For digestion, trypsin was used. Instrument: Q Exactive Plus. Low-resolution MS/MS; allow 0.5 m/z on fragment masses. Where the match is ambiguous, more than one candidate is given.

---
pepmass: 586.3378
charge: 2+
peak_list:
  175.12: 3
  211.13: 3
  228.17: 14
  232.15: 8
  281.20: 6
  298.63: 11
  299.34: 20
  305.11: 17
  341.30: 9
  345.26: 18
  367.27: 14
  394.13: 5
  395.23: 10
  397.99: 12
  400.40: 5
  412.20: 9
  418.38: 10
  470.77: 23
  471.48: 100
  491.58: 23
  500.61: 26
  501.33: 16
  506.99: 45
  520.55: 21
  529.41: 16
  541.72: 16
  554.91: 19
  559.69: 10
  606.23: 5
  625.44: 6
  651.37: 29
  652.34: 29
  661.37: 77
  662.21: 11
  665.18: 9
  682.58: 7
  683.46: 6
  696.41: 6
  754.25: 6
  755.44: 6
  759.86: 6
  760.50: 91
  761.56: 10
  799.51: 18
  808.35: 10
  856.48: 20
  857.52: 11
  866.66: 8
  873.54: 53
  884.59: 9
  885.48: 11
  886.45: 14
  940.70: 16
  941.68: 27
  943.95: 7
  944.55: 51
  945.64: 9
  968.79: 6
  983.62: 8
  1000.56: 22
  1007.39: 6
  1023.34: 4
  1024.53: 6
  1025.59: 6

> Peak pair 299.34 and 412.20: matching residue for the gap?
The residue matching the gap of 112.86 is leucine or isoleucine (L/I), residue mass 113.08.

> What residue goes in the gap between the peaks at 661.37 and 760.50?
The separation is 99.13, consistent with valine (V) at residue mass 99.07.

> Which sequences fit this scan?
LNALVNEISAK
ID confidence: high

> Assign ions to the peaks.
211.13 → b2-NH3
228.17 → b2
281.20 → b3-H2O
299.34 → b3
305.11 → y3
394.13 → b4-H2O
395.23 → b4-NH3
400.40 → y4-H2O
412.20 → b4
418.38 → y4
625.44 → b6
661.37 → y6
662.21 → y6 isotope
760.50 → y7
761.56 → y7 isotope
856.48 → y8-NH3
857.52 → y8-NH3 isotope
873.54 → y8
944.55 → y9
945.64 → y9 isotope
1025.59 → b10

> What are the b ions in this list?
b2, b3, b4, b6 and b10.

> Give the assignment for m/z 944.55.
m/z 944.55 is assigned as y9, that is, the last 9 residues (ALVNEISAK), charge 1+.

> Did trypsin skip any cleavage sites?
The peptide contains none.

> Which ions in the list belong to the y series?
y3, y4, y6, y7, y8 and y9.